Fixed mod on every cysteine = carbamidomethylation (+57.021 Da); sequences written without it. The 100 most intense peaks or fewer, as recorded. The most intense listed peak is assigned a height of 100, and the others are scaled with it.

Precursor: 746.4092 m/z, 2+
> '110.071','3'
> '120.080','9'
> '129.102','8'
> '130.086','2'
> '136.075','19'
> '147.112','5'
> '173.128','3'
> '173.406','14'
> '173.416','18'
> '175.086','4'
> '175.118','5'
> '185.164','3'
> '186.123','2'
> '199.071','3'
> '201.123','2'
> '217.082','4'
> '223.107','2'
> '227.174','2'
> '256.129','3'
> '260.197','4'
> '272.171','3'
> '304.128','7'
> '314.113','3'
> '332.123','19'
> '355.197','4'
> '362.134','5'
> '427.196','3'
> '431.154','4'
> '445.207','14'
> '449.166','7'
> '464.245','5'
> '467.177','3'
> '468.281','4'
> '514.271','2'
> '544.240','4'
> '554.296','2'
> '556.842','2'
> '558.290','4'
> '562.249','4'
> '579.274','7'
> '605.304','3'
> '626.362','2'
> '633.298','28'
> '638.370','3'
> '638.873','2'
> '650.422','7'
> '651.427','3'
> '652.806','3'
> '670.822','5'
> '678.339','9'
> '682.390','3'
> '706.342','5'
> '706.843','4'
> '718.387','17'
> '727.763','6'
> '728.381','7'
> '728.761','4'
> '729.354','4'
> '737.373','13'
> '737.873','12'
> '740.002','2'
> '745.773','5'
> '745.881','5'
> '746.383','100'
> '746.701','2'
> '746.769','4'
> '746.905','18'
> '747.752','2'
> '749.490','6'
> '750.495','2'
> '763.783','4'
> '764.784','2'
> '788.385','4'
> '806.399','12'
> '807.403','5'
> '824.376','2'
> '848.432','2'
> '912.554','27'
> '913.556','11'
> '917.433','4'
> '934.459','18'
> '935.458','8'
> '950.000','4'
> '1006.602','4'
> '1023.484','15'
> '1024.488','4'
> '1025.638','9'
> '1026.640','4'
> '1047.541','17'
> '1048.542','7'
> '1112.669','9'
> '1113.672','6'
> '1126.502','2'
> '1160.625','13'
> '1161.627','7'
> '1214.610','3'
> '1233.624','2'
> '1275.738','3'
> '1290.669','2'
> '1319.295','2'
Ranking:
1. ESYSIYVYKVLK (0.99)
Modified residues: none | Calculated monoisotopic mass: 1490.8021 Da | Precursor mass error: +1.2 ppm | Explained intensity: 23% | Backbone bonds with an ion: 8 of 11 | Neutral mass: 1490.804 Da | Stretches of unproven order: E1-S2, Y8-V10
Annotation:
mz,ion
147.112,y1
260.197,y2
650.422,y5
749.490,y6
912.554,y7
1025.638,y8
1112.669,y9
556.842,y9²⁺
1275.738,y10
638.370,y10²⁺
217.082,b2
467.177,b4
129.102,y1-H2O
130.086,y1-NH3
199.071,b2-H2O
362.134,b3-H2O
449.166,b4-H2O
562.249,b5-H2O
824.376,b7-H2O
1214.610,b10-H2O
554.296,internal-YVYK
136.075,imm Y
638.873,y10²⁺ M+1
651.427,y5 M+1
750.495,y6 M+1
913.556,y7 M+1
1026.640,y8 M+1
1113.672,y9 M+1

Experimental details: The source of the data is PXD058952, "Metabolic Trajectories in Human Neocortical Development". The sample comes from Homo sapiens. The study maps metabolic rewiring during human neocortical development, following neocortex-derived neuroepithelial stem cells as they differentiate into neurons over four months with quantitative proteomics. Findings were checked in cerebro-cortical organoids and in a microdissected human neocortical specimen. Proteins were subjected to digestion with trypsin. Fragmentation by HCD; spectra measured on Orbitrap Fusion.